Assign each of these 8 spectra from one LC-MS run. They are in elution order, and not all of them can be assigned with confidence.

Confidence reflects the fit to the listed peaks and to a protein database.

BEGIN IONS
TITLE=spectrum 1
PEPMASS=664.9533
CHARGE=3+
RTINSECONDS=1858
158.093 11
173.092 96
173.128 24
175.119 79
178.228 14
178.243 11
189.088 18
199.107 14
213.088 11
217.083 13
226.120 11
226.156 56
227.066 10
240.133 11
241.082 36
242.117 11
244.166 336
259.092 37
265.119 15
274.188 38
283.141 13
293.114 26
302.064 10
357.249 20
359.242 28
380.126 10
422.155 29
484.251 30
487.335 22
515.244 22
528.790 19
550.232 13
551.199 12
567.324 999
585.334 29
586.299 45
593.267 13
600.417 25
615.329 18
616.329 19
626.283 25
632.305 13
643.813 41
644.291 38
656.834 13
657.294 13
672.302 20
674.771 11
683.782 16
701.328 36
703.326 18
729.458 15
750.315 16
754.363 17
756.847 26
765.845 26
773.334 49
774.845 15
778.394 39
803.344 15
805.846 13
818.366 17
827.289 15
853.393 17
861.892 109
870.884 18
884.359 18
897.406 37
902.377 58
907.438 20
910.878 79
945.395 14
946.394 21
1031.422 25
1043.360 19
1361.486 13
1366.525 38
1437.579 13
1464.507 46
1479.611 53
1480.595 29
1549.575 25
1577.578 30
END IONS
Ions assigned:
- y2, 244.166
- y3, 357.249
- y5, 615.329
- y6, 778.394
- y7, 907.438
- y15++, 910.878
- y16++, 946.394
- b2, 173.092
- y2-H2O, 226.156
- y12-H3PO4++, 703.326
- y14-H3PO4++, 818.366
- y15-H3PO4++, 861.892
- y16-H3PO4++, 897.406
- b3-H2O, 242.117
- b9-NH3, 902.377
- b12-NH3, 1361.486
- prec-H3PO4+++, 632.305
- internal EYE, 422.155
- internal EYEE, 551.199
Candidates, best first:
  TASETRSEGS(+79.97)EYEEIPK 0.60
  TASETRS(+79.97)EGSEYEEIPK 0.30
The site of the modification is ambiguous.

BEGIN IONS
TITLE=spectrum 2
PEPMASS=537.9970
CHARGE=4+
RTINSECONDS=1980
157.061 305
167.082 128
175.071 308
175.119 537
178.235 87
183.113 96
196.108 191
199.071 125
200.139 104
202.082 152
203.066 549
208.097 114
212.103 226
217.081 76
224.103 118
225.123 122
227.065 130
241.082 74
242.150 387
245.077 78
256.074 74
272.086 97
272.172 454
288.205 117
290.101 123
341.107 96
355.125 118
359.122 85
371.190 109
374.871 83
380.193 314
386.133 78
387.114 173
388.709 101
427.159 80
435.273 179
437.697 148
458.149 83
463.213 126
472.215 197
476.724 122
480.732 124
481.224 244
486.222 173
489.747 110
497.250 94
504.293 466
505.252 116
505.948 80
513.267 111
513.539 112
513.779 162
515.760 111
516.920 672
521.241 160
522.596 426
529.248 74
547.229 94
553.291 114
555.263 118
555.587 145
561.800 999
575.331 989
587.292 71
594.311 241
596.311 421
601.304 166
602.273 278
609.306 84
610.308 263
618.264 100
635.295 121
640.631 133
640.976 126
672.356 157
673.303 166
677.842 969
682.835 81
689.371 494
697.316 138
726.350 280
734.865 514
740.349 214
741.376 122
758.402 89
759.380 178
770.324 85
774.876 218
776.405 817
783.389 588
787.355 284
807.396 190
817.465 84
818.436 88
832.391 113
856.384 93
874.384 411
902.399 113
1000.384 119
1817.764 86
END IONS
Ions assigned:
- y1, 175.119
- y4, 497.250
- y5, 594.311
- y6, 741.376
- y8++, 513.267
- y9++, 561.800
- y9+++, 374.871
- y13++, 832.391
- y13+++, 555.263
- b2, 242.150
- b3, 371.190
- b4, 486.222
- b6, 697.316
- y9-NH3++, 553.291
- y10-H3PO4++, 596.311
- y11-H3PO4++, 677.842
- y12-H3PO4++, 734.865
- y13-H3PO4++, 783.389
- b2-NH3, 225.123
Candidates, best first:
  LQEDPNYS(+79.97)PQRFPNAHR 0.99

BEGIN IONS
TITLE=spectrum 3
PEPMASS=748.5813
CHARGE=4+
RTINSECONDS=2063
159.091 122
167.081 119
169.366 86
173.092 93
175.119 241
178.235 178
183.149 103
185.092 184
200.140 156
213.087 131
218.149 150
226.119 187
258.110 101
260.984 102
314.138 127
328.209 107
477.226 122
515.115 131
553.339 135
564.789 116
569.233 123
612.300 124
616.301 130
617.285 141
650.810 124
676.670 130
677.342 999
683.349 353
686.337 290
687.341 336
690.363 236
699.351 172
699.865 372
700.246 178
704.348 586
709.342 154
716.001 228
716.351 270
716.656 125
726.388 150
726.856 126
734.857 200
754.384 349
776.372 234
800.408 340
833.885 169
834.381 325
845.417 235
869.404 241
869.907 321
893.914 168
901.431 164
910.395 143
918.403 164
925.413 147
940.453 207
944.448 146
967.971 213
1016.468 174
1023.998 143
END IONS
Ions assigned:
- y1, 175.119
- y12++, 677.342
- y13++, 734.857
- y16++, 918.403
- b7, 683.349
- b8, 754.384
- b10, 940.453
- y14-H3PO4++, 776.372
- y15-H3PO4++, 833.885
- y16-H3PO4++, 869.404
- a8, 726.388
- internal GPA, 226.119
- internal AAD, 258.110
- y15-H3PO4++ M+1, 834.381
- y16-H3PO4++ M+1, 869.907
Candidates, best first:
  RGPAETAAADSEADT(+79.97)DPEEERIEAGPAR 0.90

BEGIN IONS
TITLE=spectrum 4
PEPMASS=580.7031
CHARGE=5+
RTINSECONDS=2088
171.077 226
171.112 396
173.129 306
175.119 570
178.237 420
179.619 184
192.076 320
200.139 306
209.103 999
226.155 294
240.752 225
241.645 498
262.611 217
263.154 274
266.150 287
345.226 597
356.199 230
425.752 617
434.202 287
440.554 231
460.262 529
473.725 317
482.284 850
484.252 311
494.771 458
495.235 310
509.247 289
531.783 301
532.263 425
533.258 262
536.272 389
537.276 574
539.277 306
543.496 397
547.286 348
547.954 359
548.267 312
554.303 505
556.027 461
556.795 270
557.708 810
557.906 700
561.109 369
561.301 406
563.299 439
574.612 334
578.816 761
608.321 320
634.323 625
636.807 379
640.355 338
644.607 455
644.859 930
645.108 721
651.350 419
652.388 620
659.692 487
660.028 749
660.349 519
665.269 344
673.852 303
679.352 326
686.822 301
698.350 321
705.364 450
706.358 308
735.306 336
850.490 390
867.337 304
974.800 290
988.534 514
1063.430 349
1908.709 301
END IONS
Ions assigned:
- y1, 175.119
- y3, 345.226
- y4, 482.284
- y4++, 241.645
- y6, 652.388
- y8, 850.490
- y8++, 425.752
- y9++, 509.247
- y12++, 636.807
- y19+++, 698.350
- b2, 209.103
- b5, 495.235
- b6, 608.321
- b7, 679.352
- y9-H3PO4++, 460.262
- prec-H3PO4^5, 561.109
Candidates, best first:
  AHSAQIAKPIRPGHYPASS(+79.97)PTAVHAVR 0.90

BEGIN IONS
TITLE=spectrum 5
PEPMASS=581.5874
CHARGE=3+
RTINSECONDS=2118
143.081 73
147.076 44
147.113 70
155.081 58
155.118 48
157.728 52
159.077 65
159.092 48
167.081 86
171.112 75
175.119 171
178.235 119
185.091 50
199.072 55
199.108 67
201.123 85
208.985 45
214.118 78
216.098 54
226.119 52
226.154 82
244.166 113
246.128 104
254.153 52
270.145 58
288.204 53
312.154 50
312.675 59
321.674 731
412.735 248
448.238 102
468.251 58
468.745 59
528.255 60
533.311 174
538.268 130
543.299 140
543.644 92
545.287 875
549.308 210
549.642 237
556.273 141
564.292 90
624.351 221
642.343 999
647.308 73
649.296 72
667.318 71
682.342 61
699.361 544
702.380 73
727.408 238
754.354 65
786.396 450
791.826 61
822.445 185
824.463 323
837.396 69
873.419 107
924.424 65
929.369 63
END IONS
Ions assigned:
- y1, 175.119
- y2, 288.204
- y3, 448.238
- y4, 545.287
- y5, 642.343
- y5++, 321.674
- y6, 699.361
- y7, 786.396
- y8, 873.419
- b2, 159.077
- y4-NH3, 528.255
- y6-NH3, 682.342
- b6-H3PO4, 556.273
- internal GP, 155.081
- internal SQ, 216.098
Candidates, best first:
  ASQSS(+79.97)LESSSGPPC(+57.02)IR 0.40
  ASQS(+79.97)SLESSSGPPC(+57.02)IR 0.35
  ASQSSLES(+79.97)SSGPPC(+57.02)IR 0.15
  AS(+79.97)QSSLESSSGPPC(+57.02)IR 0.05
The site of the modification is ambiguous.

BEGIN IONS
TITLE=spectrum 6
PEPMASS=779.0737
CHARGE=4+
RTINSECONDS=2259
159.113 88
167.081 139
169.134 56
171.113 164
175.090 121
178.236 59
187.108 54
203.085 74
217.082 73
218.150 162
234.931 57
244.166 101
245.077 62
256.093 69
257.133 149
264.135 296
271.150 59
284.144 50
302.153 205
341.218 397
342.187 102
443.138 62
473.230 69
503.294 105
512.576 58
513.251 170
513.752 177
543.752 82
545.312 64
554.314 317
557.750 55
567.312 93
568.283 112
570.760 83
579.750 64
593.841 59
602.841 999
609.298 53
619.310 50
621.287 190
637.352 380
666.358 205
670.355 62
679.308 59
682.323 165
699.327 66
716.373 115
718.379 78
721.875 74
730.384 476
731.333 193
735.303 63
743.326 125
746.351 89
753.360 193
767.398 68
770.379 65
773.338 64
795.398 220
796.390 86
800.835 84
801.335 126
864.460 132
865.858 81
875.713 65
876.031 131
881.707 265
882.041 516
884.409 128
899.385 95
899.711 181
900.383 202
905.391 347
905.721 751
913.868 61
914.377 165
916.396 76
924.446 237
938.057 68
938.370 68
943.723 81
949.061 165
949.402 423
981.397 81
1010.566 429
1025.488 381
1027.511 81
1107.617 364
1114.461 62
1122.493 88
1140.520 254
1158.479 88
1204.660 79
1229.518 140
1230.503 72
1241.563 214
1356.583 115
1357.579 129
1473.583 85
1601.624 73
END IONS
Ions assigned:
- y2, 218.150
- y4, 503.294
- y5, 666.358
- y6, 795.398
- y7, 924.446
- y8, 1025.488
- y8++, 513.251
- y9, 1140.520
- y9++, 570.760
- y10, 1241.563
- y10++, 621.287
- y11, 1356.583
- y12++, 743.326
- y13++, 800.835
- y23+++, 914.377
- y24+++, 938.057
- b2, 171.113
- b3, 302.153
- b12++, 609.298
- y9-H2O, 1122.493
- y16-H3PO4++, 981.397
- y24-H3PO4++, 1357.579
- b3-H2O, 284.144
- internal GGR, 271.150
- internal AGGR, 342.187
- y8++ M+1, 513.752
- y13++ M+1, 801.335
Candidates, best first:
  GLMAGGRPEGQYS(+79.97)EDEDTDTEEYREAK 0.95

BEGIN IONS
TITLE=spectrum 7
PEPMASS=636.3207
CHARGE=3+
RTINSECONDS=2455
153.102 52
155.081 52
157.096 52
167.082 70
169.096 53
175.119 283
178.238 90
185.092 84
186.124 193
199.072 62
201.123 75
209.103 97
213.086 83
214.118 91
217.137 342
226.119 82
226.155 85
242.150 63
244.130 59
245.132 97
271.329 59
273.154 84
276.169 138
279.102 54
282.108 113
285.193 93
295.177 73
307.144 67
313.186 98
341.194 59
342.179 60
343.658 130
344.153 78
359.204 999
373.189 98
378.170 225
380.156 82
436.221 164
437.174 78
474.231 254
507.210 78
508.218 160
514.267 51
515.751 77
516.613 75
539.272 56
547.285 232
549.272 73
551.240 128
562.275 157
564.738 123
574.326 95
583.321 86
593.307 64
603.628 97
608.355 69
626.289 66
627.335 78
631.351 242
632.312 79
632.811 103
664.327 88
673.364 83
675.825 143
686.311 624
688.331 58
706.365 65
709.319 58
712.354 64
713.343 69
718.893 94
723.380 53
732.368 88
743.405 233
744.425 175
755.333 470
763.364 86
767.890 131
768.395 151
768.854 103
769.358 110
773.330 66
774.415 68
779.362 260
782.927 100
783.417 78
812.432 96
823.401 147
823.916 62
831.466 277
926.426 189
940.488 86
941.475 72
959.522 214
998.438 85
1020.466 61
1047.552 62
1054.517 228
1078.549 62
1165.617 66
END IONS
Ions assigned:
- y1, 175.119
- y2, 276.169
- y5, 547.285
- y7, 743.405
- y11++, 632.312
- y12++, 675.825
- y13++, 732.368
- y14++, 767.890
- b2, 245.132
- b3, 373.189
- y8-H3PO4, 812.432
- y9-H3PO4, 940.488
- y9-H2O, 1020.466
- y11-H3PO4++, 583.321
- y15-H3PO4++, 782.927
- y15-NH3++, 823.401
- b7-H2O, 723.380
- b14-H3PO4++, 718.893
- a2, 217.137
- internal LQA, 313.186
- y11++ M+1, 632.811
- y14++ M+1, 768.395
Candidates, best first:
  MLQALSPKQS(+79.97)PVSSPTR 0.99

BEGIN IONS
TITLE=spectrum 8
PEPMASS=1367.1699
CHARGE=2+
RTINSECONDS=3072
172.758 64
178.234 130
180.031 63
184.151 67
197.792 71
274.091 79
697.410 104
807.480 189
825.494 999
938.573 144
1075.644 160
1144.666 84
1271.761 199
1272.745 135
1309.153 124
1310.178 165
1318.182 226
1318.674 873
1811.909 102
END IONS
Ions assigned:
- y7, 825.494
- y8, 938.573
- y9, 1075.644
- y11, 1271.761
- y7-H2O, 807.480
- prec-H3PO4++, 1318.182
Candidates, best first:
  SVYGVTDETQSQS(+79.97)PVHIPSQPIRK 0.35
  S(+79.97)VYGVTDETQSQSPVHIPSQPIRK 0.05
  SVYGVTDETQS(+79.97)QSPVHIPSQPIRK 0.05
  something else 0.55
The site of the modification is ambiguous.

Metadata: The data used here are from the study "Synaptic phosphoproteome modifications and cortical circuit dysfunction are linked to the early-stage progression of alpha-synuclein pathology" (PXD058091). Sample: Mus musculus. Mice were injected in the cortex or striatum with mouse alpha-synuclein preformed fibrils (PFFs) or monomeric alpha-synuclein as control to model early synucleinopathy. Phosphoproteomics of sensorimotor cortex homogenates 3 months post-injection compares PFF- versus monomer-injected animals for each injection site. Conditions of this sample: strain: C57; material: sensorimotor cortex homogenate; treatment: alpha-synuclein preformed fibrils; time: 3 months post-injection; extract: phosphopeptide enrichment (PolyMAC). The protein sample was treated with trypsin for digestion. Acquisition details: instrument Orbitrap Fusion Lumos, fragmentation HCD.